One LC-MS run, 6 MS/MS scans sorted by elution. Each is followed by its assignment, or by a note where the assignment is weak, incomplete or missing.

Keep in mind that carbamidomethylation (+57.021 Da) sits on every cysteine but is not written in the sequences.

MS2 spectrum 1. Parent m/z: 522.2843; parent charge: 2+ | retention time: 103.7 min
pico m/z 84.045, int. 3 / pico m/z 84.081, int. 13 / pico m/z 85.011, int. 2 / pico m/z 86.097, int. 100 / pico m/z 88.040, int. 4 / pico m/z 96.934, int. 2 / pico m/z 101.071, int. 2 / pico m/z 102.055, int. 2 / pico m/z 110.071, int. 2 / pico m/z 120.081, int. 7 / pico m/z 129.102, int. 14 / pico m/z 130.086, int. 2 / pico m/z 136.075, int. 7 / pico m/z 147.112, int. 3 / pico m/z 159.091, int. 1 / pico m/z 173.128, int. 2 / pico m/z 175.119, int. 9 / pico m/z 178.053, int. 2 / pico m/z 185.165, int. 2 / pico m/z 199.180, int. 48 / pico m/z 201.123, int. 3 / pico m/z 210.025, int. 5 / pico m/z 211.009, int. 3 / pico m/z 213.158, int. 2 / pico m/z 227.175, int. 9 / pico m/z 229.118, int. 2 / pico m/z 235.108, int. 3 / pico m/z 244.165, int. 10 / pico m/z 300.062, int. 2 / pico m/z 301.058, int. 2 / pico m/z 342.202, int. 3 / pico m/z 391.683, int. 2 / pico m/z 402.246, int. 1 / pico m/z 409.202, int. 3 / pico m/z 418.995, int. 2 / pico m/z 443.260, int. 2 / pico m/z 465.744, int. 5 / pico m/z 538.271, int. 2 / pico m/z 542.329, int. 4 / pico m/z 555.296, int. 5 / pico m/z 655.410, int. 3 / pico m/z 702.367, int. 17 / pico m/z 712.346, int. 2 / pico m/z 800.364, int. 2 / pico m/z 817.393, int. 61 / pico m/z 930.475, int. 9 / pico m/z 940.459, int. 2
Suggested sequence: LLDFH(+15.99)NIR
P(correct): 0.90
Backbone bonds with an ion: 6 of 7
Peak labels:
pico m/z 84.045, int. 3 [unassigned] / pico m/z 84.081, int. 13 [unassigned] / pico m/z 85.011, int. 2 [unassigned] / pico m/z 86.097, int. 100 [immonium L/I] / pico m/z 88.040, int. 4 [immonium D] / pico m/z 96.934, int. 2 [unassigned] / pico m/z 101.071, int. 2 [unassigned] / pico m/z 102.055, int. 2 [unassigned] / pico m/z 110.071, int. 2 [immonium H] / pico m/z 120.081, int. 7 [immonium F] / pico m/z 129.102, int. 14 [unassigned] / pico m/z 130.086, int. 2 [unassigned] / pico m/z 136.075, int. 7 [unassigned] / pico m/z 147.112, int. 3 [unassigned] / pico m/z 159.091, int. 1 [unassigned] / pico m/z 173.128, int. 2 [unassigned] / pico m/z 175.119, int. 9 [y1] / pico m/z 178.053, int. 2 [unassigned] / pico m/z 185.165, int. 2 [unassigned] / pico m/z 199.180, int. 48 [a2] / pico m/z 201.123, int. 3 [int. LD-CO] / pico m/z 210.025, int. 5 [unassigned] / pico m/z 211.009, int. 3 [unassigned] / pico m/z 213.158, int. 2 [unassigned] / pico m/z 227.175, int. 9 [b2] / pico m/z 229.118, int. 2 [int. LD] / pico m/z 235.108, int. 3 [unassigned] / pico m/z 244.165, int. 10 [unassigned] / pico m/z 300.062, int. 2 [unassigned] / pico m/z 301.058, int. 2 [unassigned] / pico m/z 342.202, int. 3 [b3] / pico m/z 391.683, int. 2 [unassigned] / pico m/z 402.246, int. 1 [y3] / pico m/z 409.202, int. 3 [y6++] / pico m/z 418.995, int. 2 [unassigned] / pico m/z 443.260, int. 2 [unassigned] / pico m/z 465.744, int. 5 [y7++] / pico m/z 538.271, int. 2 [y4-NH3] / pico m/z 542.329, int. 4 [unassigned] / pico m/z 555.296, int. 5 [y4] / pico m/z 655.410, int. 3 [unassigned] / pico m/z 702.367, int. 17 [y5] / pico m/z 712.346, int. 2 [unassigned] / pico m/z 800.364, int. 2 [y6-NH3] / pico m/z 817.393, int. 61 [y6] / pico m/z 930.475, int. 9 [y7] / pico m/z 940.459, int. 2 [unassigned]

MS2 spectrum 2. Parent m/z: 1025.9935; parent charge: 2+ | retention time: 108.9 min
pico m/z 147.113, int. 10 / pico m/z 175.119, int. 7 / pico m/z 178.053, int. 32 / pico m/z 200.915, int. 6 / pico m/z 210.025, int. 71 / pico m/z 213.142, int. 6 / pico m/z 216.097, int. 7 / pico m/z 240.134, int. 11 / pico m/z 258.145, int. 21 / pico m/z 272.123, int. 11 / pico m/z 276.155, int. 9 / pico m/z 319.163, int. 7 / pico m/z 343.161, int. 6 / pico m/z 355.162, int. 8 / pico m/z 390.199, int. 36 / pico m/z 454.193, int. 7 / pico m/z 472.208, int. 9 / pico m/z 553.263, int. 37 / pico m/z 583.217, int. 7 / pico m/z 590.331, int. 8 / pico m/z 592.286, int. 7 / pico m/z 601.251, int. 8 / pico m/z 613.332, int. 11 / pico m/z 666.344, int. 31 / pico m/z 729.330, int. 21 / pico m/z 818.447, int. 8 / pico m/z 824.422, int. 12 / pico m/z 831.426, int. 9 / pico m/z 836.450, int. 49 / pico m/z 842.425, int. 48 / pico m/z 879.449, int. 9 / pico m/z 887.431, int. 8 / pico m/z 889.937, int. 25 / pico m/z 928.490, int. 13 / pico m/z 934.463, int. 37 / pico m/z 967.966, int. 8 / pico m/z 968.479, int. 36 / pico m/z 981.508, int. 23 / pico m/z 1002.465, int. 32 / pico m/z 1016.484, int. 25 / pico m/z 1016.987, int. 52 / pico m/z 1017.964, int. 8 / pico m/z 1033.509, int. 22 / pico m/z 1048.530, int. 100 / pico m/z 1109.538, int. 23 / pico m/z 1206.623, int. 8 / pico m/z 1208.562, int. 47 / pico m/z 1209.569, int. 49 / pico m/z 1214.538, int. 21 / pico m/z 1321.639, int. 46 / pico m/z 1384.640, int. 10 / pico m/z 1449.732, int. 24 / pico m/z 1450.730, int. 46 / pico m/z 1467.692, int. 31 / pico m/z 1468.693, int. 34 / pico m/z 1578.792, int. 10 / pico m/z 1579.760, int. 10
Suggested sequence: N(+0.98)GVAEEKLCPDGLLYNEK via the M+1 peak
P(correct): 0.90
Backbone bonds with an ion: 14 of 17
Peak labels:
pico m/z 147.113, int. 10 [y1] / pico m/z 175.119, int. 7 [unassigned] / pico m/z 178.053, int. 32 [unassigned] / pico m/z 200.915, int. 6 [unassigned] / pico m/z 210.025, int. 71 [unassigned] / pico m/z 213.142, int. 6 [unassigned] / pico m/z 216.097, int. 7 [unassigned] / pico m/z 240.134, int. 11 [unassigned] / pico m/z 258.145, int. 21 [y2-H2O] / pico m/z 272.123, int. 11 [b3] / pico m/z 276.155, int. 9 [y2] / pico m/z 319.163, int. 7 [unassigned] / pico m/z 343.161, int. 6 [b4] / pico m/z 355.162, int. 8 [unassigned] / pico m/z 390.199, int. 36 [y3] / pico m/z 454.193, int. 7 [b5-H2O] / pico m/z 472.208, int. 9 [b5] / pico m/z 553.263, int. 37 [y4] / pico m/z 583.217, int. 7 [unassigned] / pico m/z 590.331, int. 8 [unassigned] / pico m/z 592.286, int. 7 [unassigned] / pico m/z 601.251, int. 8 [b6] / pico m/z 613.332, int. 11 [unassigned] / pico m/z 666.344, int. 31 [y5] / pico m/z 729.330, int. 21 [b7] / pico m/z 818.447, int. 8 [y7-H2O] / pico m/z 824.422, int. 12 [b8-H2O] / pico m/z 831.426, int. 9 [unassigned] / pico m/z 836.450, int. 49 [y7] / pico m/z 842.425, int. 48 [b8] / pico m/z 879.449, int. 9 [unassigned] / pico m/z 887.431, int. 8 [unassigned] / pico m/z 889.937, int. 25 [y15++] / pico m/z 928.490, int. 13 [unassigned] / pico m/z 934.463, int. 37 [y8-NH3] / pico m/z 967.966, int. 8 [y17++] / pico m/z 968.479, int. 36 [unassigned] / pico m/z 981.508, int. 23 [unassigned] / pico m/z 1002.465, int. 32 [b9] / pico m/z 1016.484, int. 25 [precursor-H2O++] / pico m/z 1016.987, int. 52 [precursor-NH3++] / pico m/z 1017.964, int. 8 [unassigned] / pico m/z 1033.509, int. 22 [unassigned] / pico m/z 1048.530, int. 100 [y9] / pico m/z 1109.538, int. 23 [unassigned] / pico m/z 1206.623, int. 8 [unassigned] / pico m/z 1208.562, int. 47 [y10] / pico m/z 1209.569, int. 49 [y10 iso1] / pico m/z 1214.538, int. 21 [b11] / pico m/z 1321.639, int. 46 [y11] / pico m/z 1384.640, int. 10 [b13] / pico m/z 1449.732, int. 24 [y12] / pico m/z 1450.730, int. 46 [y12 iso1] / pico m/z 1467.692, int. 31 [unassigned] / pico m/z 1468.693, int. 34 [unassigned] / pico m/z 1578.792, int. 10 [y13] / pico m/z 1579.760, int. 10 [unassigned]

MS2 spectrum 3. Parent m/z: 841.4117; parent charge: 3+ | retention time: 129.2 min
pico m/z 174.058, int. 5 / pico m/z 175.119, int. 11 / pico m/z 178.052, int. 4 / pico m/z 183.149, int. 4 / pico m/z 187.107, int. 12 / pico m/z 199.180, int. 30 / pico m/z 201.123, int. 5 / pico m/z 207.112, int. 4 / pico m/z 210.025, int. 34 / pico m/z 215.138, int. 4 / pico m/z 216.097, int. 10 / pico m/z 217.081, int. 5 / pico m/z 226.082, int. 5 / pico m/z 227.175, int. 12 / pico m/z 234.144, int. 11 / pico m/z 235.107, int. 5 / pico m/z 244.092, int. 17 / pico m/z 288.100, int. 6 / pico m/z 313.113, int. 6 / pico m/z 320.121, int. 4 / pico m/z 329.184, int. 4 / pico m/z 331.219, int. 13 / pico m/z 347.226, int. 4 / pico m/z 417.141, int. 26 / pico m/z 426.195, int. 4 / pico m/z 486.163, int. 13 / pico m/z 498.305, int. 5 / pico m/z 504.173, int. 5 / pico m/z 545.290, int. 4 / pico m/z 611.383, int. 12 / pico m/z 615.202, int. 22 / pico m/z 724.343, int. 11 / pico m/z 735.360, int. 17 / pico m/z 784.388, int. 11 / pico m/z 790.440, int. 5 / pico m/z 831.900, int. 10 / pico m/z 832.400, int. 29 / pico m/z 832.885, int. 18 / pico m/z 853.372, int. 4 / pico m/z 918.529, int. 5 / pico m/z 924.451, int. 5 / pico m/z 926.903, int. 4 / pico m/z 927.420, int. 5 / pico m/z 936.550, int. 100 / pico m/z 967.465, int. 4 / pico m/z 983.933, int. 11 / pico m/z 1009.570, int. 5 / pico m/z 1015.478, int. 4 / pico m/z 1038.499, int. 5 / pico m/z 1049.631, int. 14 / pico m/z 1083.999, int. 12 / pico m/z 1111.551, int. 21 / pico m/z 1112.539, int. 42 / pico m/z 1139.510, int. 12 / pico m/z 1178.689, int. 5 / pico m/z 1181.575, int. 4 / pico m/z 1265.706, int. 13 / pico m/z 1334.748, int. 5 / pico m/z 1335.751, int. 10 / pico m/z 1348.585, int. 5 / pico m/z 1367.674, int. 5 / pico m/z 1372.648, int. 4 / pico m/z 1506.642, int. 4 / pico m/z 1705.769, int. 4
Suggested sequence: LLQSINFEEVDEHNYDEVISK via the M+1 peak
P(correct): 0.99
Backbone bonds with an ion: 10 of 20
Peak labels:
pico m/z 174.058, int. 5 [unassigned] / pico m/z 175.119, int. 11 [unassigned] / pico m/z 178.052, int. 4 [unassigned] / pico m/z 183.149, int. 4 [unassigned] / pico m/z 187.107, int. 12 [unassigned] / pico m/z 199.180, int. 30 [a2] / pico m/z 201.123, int. 5 [unassigned] / pico m/z 207.112, int. 4 [unassigned] / pico m/z 210.025, int. 34 [unassigned] / pico m/z 215.138, int. 4 [y4-NH3++] / pico m/z 216.097, int. 10 [unassigned] / pico m/z 217.081, int. 5 [unassigned] / pico m/z 226.082, int. 5 [unassigned] / pico m/z 227.175, int. 12 [b2] / pico m/z 234.144, int. 11 [y2] / pico m/z 235.107, int. 5 [unassigned] / pico m/z 244.092, int. 17 [unassigned] / pico m/z 288.100, int. 6 [unassigned] / pico m/z 313.113, int. 6 [unassigned] / pico m/z 320.121, int. 4 [unassigned] / pico m/z 329.184, int. 4 [unassigned] / pico m/z 331.219, int. 13 [unassigned] / pico m/z 347.226, int. 4 [y3] / pico m/z 417.141, int. 26 [unassigned] / pico m/z 426.195, int. 4 [unassigned] / pico m/z 486.163, int. 13 [unassigned] / pico m/z 498.305, int. 5 [unassigned] / pico m/z 504.173, int. 5 [unassigned] / pico m/z 545.290, int. 4 [unassigned] / pico m/z 611.383, int. 12 [unassigned] / pico m/z 615.202, int. 22 [unassigned] / pico m/z 724.343, int. 11 [y12++] / pico m/z 735.360, int. 17 [unassigned] / pico m/z 784.388, int. 11 [unassigned] / pico m/z 790.440, int. 5 [unassigned] / pico m/z 831.900, int. 10 [unassigned] / pico m/z 832.400, int. 29 [unassigned] / pico m/z 832.885, int. 18 [unassigned] / pico m/z 853.372, int. 4 [y14++] / pico m/z 918.529, int. 5 [unassigned] / pico m/z 924.451, int. 5 [unassigned] / pico m/z 926.903, int. 4 [y15++] / pico m/z 927.420, int. 5 [unassigned] / pico m/z 936.550, int. 100 [unassigned] / pico m/z 967.465, int. 4 [y8] / pico m/z 983.933, int. 11 [y16++] / pico m/z 1009.570, int. 5 [unassigned] / pico m/z 1015.478, int. 4 [unassigned] / pico m/z 1038.499, int. 5 [unassigned] / pico m/z 1049.631, int. 14 [unassigned] / pico m/z 1083.999, int. 12 [y18++] / pico m/z 1111.551, int. 21 [unassigned] / pico m/z 1112.539, int. 42 [unassigned] / pico m/z 1139.510, int. 12 [y19-NH3++] / pico m/z 1178.689, int. 5 [unassigned] / pico m/z 1181.575, int. 4 [unassigned] / pico m/z 1265.706, int. 13 [unassigned] / pico m/z 1334.748, int. 5 [unassigned] / pico m/z 1335.751, int. 10 [unassigned] / pico m/z 1348.585, int. 5 [y11] / pico m/z 1367.674, int. 5 [unassigned] / pico m/z 1372.648, int. 4 [unassigned] / pico m/z 1506.642, int. 4 [unassigned] / pico m/z 1705.769, int. 4 [y14]

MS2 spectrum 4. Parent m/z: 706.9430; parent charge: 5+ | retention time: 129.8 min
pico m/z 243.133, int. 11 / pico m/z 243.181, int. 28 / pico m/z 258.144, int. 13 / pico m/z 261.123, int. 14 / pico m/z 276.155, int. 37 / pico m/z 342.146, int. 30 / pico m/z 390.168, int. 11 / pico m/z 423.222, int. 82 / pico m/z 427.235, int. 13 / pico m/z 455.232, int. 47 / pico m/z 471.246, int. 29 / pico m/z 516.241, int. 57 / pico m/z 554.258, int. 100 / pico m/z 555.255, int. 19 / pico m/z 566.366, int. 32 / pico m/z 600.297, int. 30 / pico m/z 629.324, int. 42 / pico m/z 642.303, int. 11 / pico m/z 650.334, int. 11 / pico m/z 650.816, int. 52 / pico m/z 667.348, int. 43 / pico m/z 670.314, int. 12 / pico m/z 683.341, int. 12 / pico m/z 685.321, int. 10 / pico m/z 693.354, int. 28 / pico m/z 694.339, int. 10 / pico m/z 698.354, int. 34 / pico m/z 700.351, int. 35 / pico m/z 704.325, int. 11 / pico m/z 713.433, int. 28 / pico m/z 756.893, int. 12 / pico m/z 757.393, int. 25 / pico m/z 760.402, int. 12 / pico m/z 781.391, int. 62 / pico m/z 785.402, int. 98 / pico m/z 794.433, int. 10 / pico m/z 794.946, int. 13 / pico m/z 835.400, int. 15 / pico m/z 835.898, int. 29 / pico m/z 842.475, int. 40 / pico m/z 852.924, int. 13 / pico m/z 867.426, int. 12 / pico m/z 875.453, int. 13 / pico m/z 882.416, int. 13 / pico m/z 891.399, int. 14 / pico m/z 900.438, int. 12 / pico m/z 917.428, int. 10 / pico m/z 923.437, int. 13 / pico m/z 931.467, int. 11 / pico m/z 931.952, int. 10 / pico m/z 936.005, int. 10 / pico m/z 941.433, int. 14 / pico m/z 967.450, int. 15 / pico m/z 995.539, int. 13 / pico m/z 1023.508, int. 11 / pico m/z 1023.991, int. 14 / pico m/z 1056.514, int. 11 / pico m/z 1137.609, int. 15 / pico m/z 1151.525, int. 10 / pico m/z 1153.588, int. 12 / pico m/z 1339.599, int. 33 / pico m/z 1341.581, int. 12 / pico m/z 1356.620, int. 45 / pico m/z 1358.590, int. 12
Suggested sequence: LLEDYKNEHGTIVGYQN(+0.98)AKPYEGENLMFEK
P(correct): 0.40
Alternatives: LLEDYKNEHGTIVGYQ(+0.98)NAKPYEGENLMFEK, probability 0.25; LLEDYKNEHGTIVGYQNAKPYEGENLMFEK via the M+1 peak, probability 0.15; anything else, probability 0.20
Peak labels under the best match:
pico m/z 243.133, int. 11 [int. LE] / pico m/z 243.181, int. 28 [unassigned] / pico m/z 258.144, int. 13 [y2-H2O] / pico m/z 261.123, int. 14 [int. PY] / pico m/z 276.155, int. 37 [y2] / pico m/z 342.146, int. 30 [unassigned] / pico m/z 390.168, int. 11 [int. PYE] / pico m/z 423.222, int. 82 [y3] / pico m/z 427.235, int. 13 [unassigned] / pico m/z 455.232, int. 47 [unassigned] / pico m/z 471.246, int. 29 [b4] / pico m/z 516.241, int. 57 [unassigned] / pico m/z 554.258, int. 100 [y4] / pico m/z 555.255, int. 19 [unassigned] / pico m/z 566.366, int. 32 [unassigned] / pico m/z 600.297, int. 30 [b10++] / pico m/z 629.324, int. 42 [unassigned] / pico m/z 642.303, int. 11 [b11-NH3++] / pico m/z 650.334, int. 11 [y5-NH3] / pico m/z 650.816, int. 52 [b11++] / pico m/z 667.348, int. 43 [y5] / pico m/z 670.314, int. 12 [unassigned] / pico m/z 683.341, int. 12 [unassigned] / pico m/z 685.321, int. 10 [unassigned] / pico m/z 693.354, int. 28 [unassigned] / pico m/z 694.339, int. 10 [unassigned] / pico m/z 698.354, int. 34 [b12-H2O++] / pico m/z 700.351, int. 35 [unassigned] / pico m/z 704.325, int. 11 [unassigned] / pico m/z 713.433, int. 28 [unassigned] / pico m/z 756.893, int. 12 [b13++] / pico m/z 757.393, int. 25 [unassigned] / pico m/z 760.402, int. 12 [unassigned] / pico m/z 781.391, int. 62 [y6] / pico m/z 785.402, int. 98 [b14++] / pico m/z 794.433, int. 10 [unassigned] / pico m/z 794.946, int. 13 [unassigned] / pico m/z 835.400, int. 15 [unassigned] / pico m/z 835.898, int. 29 [y14++] / pico m/z 842.475, int. 40 [unassigned] / pico m/z 852.924, int. 13 [unassigned] / pico m/z 867.426, int. 12 [unassigned] / pico m/z 875.453, int. 13 [unassigned] / pico m/z 882.416, int. 13 [unassigned] / pico m/z 891.399, int. 14 [y15-NH3++] / pico m/z 900.438, int. 12 [unassigned] / pico m/z 917.428, int. 10 [b24+++] / pico m/z 923.437, int. 13 [unassigned] / pico m/z 931.467, int. 11 [unassigned] / pico m/z 931.952, int. 10 [unassigned] / pico m/z 936.005, int. 10 [unassigned] / pico m/z 941.433, int. 14 [unassigned] / pico m/z 967.450, int. 15 [y8] / pico m/z 995.539, int. 13 [unassigned] / pico m/z 1023.508, int. 11 [unassigned] / pico m/z 1023.991, int. 14 [b18++] / pico m/z 1056.514, int. 11 [unassigned] / pico m/z 1137.609, int. 15 [unassigned] / pico m/z 1151.525, int. 10 [unassigned] / pico m/z 1153.588, int. 12 [unassigned] / pico m/z 1339.599, int. 33 [y11-NH3] / pico m/z 1341.581, int. 12 [unassigned] / pico m/z 1356.620, int. 45 [y11] / pico m/z 1358.590, int. 12 [unassigned]

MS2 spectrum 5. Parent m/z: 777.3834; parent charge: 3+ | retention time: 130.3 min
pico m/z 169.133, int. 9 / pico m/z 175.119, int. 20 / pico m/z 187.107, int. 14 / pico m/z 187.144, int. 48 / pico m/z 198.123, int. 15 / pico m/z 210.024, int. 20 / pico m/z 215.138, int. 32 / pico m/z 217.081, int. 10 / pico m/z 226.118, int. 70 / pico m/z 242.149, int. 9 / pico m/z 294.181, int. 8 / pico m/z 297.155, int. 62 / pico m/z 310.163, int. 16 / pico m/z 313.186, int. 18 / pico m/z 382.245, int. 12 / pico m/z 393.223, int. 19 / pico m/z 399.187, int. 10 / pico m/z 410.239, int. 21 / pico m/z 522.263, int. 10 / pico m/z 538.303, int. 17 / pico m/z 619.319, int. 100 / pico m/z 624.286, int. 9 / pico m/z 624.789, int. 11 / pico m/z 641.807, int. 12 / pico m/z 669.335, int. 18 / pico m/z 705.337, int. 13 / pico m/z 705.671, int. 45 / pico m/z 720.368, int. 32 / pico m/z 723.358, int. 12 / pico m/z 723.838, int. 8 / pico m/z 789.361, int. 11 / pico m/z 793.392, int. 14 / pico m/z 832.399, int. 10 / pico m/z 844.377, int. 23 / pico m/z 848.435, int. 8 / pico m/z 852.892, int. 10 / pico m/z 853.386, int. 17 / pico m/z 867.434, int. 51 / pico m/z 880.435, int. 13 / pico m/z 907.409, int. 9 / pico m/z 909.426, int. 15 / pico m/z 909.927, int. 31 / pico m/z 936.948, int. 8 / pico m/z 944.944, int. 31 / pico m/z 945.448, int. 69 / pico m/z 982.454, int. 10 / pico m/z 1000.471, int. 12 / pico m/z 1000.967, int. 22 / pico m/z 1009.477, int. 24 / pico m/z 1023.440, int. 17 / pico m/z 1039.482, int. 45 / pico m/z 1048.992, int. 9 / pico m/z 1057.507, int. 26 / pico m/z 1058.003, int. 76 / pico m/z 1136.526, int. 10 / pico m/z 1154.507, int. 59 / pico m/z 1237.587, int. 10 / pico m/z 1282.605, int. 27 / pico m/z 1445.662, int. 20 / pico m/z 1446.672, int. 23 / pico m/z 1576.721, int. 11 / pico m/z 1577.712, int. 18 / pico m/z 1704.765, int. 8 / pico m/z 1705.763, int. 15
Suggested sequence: LTPQAIQMYKDGDFTPEAFR via the M+2 peak
P(correct): 0.90
Alternatives: LTPQ(+0.98)AIQMYKDGDFTPEAFR via the M+1 peak, probability 0.05
Deamidation and a 13C precursor both add about 1 Da.
Backbone bonds with an ion: 16 of 19
Peak labels under the best match:
pico m/z 169.133, int. 9 [unassigned] / pico m/z 175.119, int. 20 [y1] / pico m/z 187.107, int. 14 [unassigned] / pico m/z 187.144, int. 48 [a2] / pico m/z 198.123, int. 15 [int. PQ-CO] / pico m/z 210.024, int. 20 [unassigned] / pico m/z 215.138, int. 32 [b2] / pico m/z 217.081, int. 10 [unassigned] / pico m/z 226.118, int. 70 [int. PQ] / pico m/z 242.149, int. 9 [int. IQ] / pico m/z 294.181, int. 8 [b3-H2O] / pico m/z 297.155, int. 62 [int. PQA] / pico m/z 310.163, int. 16 [y5++] / pico m/z 313.186, int. 18 [int. QAI] / pico m/z 382.245, int. 12 [unassigned] / pico m/z 393.223, int. 19 [y3] / pico m/z 399.187, int. 10 [int. TPEA] / pico m/z 410.239, int. 21 [int. PQAI] / pico m/z 522.263, int. 10 [y4] / pico m/z 538.303, int. 17 [unassigned] / pico m/z 619.319, int. 100 [y5] / pico m/z 624.286, int. 9 [unassigned] / pico m/z 624.789, int. 11 [unassigned] / pico m/z 641.807, int. 12 [y11++] / pico m/z 669.335, int. 18 [int. PQAIQM] / pico m/z 705.337, int. 13 [y18+++] / pico m/z 705.671, int. 45 [y18+++ iso1] / pico m/z 720.368, int. 32 [y6] / pico m/z 723.358, int. 12 [unassigned] / pico m/z 723.838, int. 8 [unassigned] / pico m/z 789.361, int. 11 [unassigned] / pico m/z 793.392, int. 14 [unassigned] / pico m/z 832.399, int. 10 [unassigned] / pico m/z 844.377, int. 23 [y14-NH3++] / pico m/z 848.435, int. 8 [unassigned] / pico m/z 852.892, int. 10 [y14++] / pico m/z 853.386, int. 17 [y14++ iso1] / pico m/z 867.434, int. 51 [y7] / pico m/z 880.435, int. 13 [unassigned] / pico m/z 907.409, int. 9 [unassigned] / pico m/z 909.426, int. 15 [y15++] / pico m/z 909.927, int. 31 [y15++ iso1] / pico m/z 936.948, int. 8 [unassigned] / pico m/z 944.944, int. 31 [y16++] / pico m/z 945.448, int. 69 [y16++ iso1] / pico m/z 982.454, int. 10 [y8] / pico m/z 1000.471, int. 12 [y17-NH3++] / pico m/z 1000.967, int. 22 [y17-NH3++ iso1] / pico m/z 1009.477, int. 24 [unassigned] / pico m/z 1023.440, int. 17 [unassigned] / pico m/z 1039.482, int. 45 [y9] / pico m/z 1048.992, int. 9 [y18-NH3++] / pico m/z 1057.507, int. 26 [y18++] / pico m/z 1058.003, int. 76 [y18++ iso1] / pico m/z 1136.526, int. 10 [unassigned] / pico m/z 1154.507, int. 59 [y10] / pico m/z 1237.587, int. 10 [unassigned] / pico m/z 1282.605, int. 27 [y11] / pico m/z 1445.662, int. 20 [y12] / pico m/z 1446.672, int. 23 [y12 iso1] / pico m/z 1576.721, int. 11 [y13] / pico m/z 1577.712, int. 18 [y13 iso1] / pico m/z 1704.765, int. 8 [y14] / pico m/z 1705.763, int. 15 [y14 iso1]

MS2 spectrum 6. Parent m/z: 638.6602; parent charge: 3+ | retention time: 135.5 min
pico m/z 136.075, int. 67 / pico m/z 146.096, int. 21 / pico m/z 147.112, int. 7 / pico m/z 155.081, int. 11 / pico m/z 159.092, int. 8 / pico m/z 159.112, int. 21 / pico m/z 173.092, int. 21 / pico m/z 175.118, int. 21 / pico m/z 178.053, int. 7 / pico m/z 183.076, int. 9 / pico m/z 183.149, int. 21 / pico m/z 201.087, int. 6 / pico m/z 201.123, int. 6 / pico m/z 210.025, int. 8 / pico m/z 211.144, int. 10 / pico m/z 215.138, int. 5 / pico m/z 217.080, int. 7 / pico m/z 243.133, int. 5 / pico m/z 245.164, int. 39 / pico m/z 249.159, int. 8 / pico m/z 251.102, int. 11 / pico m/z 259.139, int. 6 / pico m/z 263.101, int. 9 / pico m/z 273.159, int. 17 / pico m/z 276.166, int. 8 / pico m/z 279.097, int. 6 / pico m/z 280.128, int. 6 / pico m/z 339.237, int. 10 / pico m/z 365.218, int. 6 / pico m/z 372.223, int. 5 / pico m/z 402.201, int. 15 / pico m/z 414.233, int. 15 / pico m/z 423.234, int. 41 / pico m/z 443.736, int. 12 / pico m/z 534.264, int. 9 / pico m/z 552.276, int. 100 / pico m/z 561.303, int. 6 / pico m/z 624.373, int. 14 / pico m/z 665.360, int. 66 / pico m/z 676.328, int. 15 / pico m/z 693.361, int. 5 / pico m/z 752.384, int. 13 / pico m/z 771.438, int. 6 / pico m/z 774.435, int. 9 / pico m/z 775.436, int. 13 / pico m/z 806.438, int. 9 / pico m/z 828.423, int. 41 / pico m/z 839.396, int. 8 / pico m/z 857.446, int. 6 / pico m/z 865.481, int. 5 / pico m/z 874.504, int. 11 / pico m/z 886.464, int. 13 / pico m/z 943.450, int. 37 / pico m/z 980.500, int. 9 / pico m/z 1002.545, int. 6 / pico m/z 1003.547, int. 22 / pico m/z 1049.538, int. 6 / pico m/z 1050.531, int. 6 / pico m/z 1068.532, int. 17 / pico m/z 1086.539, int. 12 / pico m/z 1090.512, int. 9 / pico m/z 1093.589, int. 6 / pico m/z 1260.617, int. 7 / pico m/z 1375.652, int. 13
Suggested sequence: EAPIKN(+0.98)GLFDYLEFTR
P(correct): 0.98
Backbone bonds with an ion: 11 of 15
Peak labels:
pico m/z 136.075, int. 67 [immonium Y] / pico m/z 146.096, int. 21 [unassigned] / pico m/z 147.112, int. 7 [unassigned] / pico m/z 155.081, int. 11 [unassigned] / pico m/z 159.092, int. 8 [unassigned] / pico m/z 159.112, int. 21 [unassigned] / pico m/z 173.092, int. 21 [a2] / pico m/z 175.118, int. 21 [y1] / pico m/z 178.053, int. 7 [unassigned] / pico m/z 183.076, int. 9 [b2-H2O] / pico m/z 183.149, int. 21 [int. PI-CO] / pico m/z 201.087, int. 6 [b2] / pico m/z 201.123, int. 6 [unassigned] / pico m/z 210.025, int. 8 [unassigned] / pico m/z 211.144, int. 10 [int. PI] / pico m/z 215.138, int. 5 [int. LE-CO] / pico m/z 217.080, int. 7 [unassigned] / pico m/z 243.133, int. 5 [int. LE] / pico m/z 245.164, int. 39 [unassigned] / pico m/z 249.159, int. 8 [unassigned] / pico m/z 251.102, int. 11 [int. DY-CO] / pico m/z 259.139, int. 6 [y2-NH3] / pico m/z 263.101, int. 9 [int. FD] / pico m/z 273.159, int. 17 [unassigned] / pico m/z 276.166, int. 8 [y2] / pico m/z 279.097, int. 6 [int. DY] / pico m/z 280.128, int. 6 [b3-H2O] / pico m/z 339.237, int. 10 [int. PIK] / pico m/z 365.218, int. 6 [unassigned] / pico m/z 372.223, int. 5 [unassigned] / pico m/z 402.201, int. 15 [unassigned] / pico m/z 414.233, int. 15 [int. IKN(+0.98)G] / pico m/z 423.234, int. 41 [y3] / pico m/z 443.736, int. 12 [unassigned] / pico m/z 534.264, int. 9 [y4-H2O] / pico m/z 552.276, int. 100 [y4] / pico m/z 561.303, int. 6 [unassigned] / pico m/z 624.373, int. 14 [int. PIKN(+0.98)GL] / pico m/z 665.360, int. 66 [y5] / pico m/z 676.328, int. 15 [unassigned] / pico m/z 693.361, int. 5 [b7-H2O] / pico m/z 752.384, int. 13 [unassigned] / pico m/z 771.438, int. 6 [unassigned] / pico m/z 774.435, int. 9 [unassigned] / pico m/z 775.436, int. 13 [unassigned] / pico m/z 806.438, int. 9 [b8-H2O] / pico m/z 828.423, int. 41 [y6] / pico m/z 839.396, int. 8 [unassigned] / pico m/z 857.446, int. 6 [y14++] / pico m/z 865.481, int. 5 [unassigned] / pico m/z 874.504, int. 11 [unassigned] / pico m/z 886.464, int. 13 [unassigned] / pico m/z 943.450, int. 37 [y7] / pico m/z 980.500, int. 9 [unassigned] / pico m/z 1002.545, int. 6 [unassigned] / pico m/z 1003.547, int. 22 [unassigned] / pico m/z 1049.538, int. 6 [unassigned] / pico m/z 1050.531, int. 6 [unassigned] / pico m/z 1068.532, int. 17 [b10-H2O] / pico m/z 1086.539, int. 12 [b10] / pico m/z 1090.512, int. 9 [y8] / pico m/z 1093.589, int. 6 [unassigned] / pico m/z 1260.617, int. 7 [y10] / pico m/z 1375.652, int. 13 [y11]

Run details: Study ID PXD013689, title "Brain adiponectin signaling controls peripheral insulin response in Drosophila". Sample species: Drosophila melanogaster. Conditions of this sample: material: whole larvae lysate; extract: anti-Myc immunoprecipitation. Proteins were cut into peptides with trypsin. For these measurements the instrument was Q Exactive.